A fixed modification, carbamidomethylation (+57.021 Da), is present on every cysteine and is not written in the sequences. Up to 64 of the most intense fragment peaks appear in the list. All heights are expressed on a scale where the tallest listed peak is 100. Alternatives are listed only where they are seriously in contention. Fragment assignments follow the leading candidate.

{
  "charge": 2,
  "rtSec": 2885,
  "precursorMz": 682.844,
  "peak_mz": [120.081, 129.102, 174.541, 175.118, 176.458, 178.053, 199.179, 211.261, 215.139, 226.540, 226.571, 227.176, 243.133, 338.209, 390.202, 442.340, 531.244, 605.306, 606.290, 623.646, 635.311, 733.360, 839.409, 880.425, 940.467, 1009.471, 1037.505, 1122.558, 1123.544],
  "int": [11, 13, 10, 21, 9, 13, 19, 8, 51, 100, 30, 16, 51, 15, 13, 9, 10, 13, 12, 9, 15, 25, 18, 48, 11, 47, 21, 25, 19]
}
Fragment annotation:
y1+ +R: 175.118
y3+ +QS: 390.202
y5+ +NT: 605.306
y6+ +Q: 733.360
y7+ +F: 880.425
y8+ +E: 1009.471
y9+ +L: 1122.558
b2+ +EL: 243.133
b3-H2O+: 338.209
a2+: 215.139
LL-CO internal: 199.179
LL internal: 227.176
immonium F: 120.081
Proposed peptide: ELLEFQNTQSR, probability 99%
Mods: none
Monoisotopic mass: 1363.6732 Da
Explained intensity: 54%
Source protein: YMC020W-like alpha/beta hydrolase domain-containing protein (FOMPIDRAFT_1026058, S8DN67)
Location: 778-788
Observed mass: 1363.673 Da

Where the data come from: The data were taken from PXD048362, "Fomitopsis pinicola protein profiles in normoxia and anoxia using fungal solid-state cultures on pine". The biological source of the sample is Fomitopsis pinicola. Digestion enzyme: trypsin. Instrument for these spectra: Orbitrap Exploris 480.